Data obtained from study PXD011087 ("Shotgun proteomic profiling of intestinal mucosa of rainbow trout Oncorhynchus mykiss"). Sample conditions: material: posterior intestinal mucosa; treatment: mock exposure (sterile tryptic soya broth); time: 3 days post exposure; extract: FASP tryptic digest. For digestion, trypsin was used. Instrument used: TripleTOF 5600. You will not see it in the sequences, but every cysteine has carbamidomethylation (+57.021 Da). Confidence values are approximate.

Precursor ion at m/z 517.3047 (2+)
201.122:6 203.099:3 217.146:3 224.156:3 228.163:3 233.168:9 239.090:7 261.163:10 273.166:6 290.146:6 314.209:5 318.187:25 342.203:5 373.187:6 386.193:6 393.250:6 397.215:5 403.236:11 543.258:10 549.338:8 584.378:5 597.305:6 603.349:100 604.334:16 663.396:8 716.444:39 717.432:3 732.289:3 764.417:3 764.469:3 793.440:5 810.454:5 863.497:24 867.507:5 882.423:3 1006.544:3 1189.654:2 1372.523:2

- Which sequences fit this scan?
  1. GLFISILDR, 99%

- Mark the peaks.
  290.146 y2+, 403.236 y3+, 603.349 y5+, 716.444 y6+, 863.497 y7+, 318.187 b3+, 233.168 int(LF-CO), 261.163 int(LF), 314.209 int(ISI), 342.203 int(ILD)